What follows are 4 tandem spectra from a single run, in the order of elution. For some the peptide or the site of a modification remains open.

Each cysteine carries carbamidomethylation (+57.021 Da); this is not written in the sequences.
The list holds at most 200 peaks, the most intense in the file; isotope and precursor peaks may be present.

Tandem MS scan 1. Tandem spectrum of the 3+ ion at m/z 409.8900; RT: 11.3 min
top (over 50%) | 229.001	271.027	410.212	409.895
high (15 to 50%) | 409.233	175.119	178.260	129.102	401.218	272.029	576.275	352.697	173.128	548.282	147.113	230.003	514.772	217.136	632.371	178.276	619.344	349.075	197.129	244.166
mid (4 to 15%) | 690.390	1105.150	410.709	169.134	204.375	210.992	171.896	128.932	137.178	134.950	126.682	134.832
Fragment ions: no assignments
Ranking: no confident match
Observed mass: 1226.648 Da

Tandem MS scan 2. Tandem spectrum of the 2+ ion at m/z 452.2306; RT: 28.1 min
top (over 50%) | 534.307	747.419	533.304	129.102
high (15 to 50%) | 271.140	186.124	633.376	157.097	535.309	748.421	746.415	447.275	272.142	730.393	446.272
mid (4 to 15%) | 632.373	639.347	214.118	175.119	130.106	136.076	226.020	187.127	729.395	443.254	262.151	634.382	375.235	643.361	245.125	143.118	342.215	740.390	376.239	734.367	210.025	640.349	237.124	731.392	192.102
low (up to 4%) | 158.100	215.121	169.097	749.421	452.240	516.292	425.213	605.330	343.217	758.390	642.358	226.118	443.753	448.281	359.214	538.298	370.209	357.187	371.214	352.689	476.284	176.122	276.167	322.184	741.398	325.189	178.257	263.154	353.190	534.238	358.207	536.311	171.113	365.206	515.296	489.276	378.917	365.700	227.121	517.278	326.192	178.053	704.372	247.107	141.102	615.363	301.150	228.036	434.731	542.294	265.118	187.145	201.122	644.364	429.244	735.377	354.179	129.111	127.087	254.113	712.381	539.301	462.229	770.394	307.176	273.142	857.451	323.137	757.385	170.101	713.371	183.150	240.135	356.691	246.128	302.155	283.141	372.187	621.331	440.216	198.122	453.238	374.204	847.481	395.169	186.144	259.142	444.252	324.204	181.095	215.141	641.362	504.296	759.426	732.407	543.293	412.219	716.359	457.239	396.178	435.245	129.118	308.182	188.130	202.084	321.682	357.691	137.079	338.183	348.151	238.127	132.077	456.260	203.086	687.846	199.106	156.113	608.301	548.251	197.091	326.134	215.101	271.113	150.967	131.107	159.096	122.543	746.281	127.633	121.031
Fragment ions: [(175.119, "y1 +R"), (262.151, "y2 +S"), (375.235, "y3 +I"), (538.298, "y4 +Y"), (639.347, "y5 +T"), (265.118, "b2 +TY"), (245.125, "y2-NH3"), (358.207, "y3-NH3"), (621.331, "y5-H2O"), (247.107, "b2-H2O"), (237.124, "a2"), (136.076, "immonium Y"), (137.079, "immonium Y M+1"), (176.122, "y1 M+1"), (238.127, "a2 M+1"), (246.128, "y2-NH3 M+1"), (263.154, "y2 M+1"), (539.301, "y4 M+1"), (640.349, "y5 M+1")]
Ranking:
#1 TYTYISR	0.40
#2 YTTLSYR	0.35
#3 another sequence or form	0.25
Another sequence also explains some of the peaks.
Observed mass: 902.447 Da
Probable co-eluting peptide: GVNVSALSR [z=2] - b2 157.097, b3 271.140, b4 370.209, y4 446.272, b5 457.239, y5 533.304, y6 632.373, b7 641.362, y7 746.415

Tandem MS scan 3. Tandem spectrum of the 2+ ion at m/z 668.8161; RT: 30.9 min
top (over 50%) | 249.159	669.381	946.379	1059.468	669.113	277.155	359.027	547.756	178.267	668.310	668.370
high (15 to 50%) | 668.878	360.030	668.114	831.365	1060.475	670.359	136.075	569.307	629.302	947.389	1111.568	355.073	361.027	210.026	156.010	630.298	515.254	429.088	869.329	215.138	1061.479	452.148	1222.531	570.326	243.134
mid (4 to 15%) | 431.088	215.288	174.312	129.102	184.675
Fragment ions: no assignments
Ranking: unknown
Observed mass: 1335.618 Da

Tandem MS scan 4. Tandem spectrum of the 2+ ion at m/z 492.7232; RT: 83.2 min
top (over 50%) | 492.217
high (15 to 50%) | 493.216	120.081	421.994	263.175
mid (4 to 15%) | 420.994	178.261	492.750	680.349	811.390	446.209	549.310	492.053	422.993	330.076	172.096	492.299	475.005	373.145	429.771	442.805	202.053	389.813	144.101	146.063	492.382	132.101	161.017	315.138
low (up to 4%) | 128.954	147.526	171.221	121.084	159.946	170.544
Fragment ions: [(549.310, "y5"), (680.349, "y6 +M"), (811.390, "y7 +M"), (146.063, "a1")]
Ranking:
#1 [Acetyl]-MMMMALSK	0.70
#2 another sequence or form	0.30
Observed mass: 983.432 Da

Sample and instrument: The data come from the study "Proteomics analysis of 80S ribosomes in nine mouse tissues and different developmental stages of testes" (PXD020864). Taxonomy: Mus musculus. Experimental condition: material: brain; time: adult; extract: 80S ribosome (monosome) proteins. Enzymatic digestion was performed using trypsin. MS/MS on Orbitrap Fusion Lumos, fragmentation by HCD.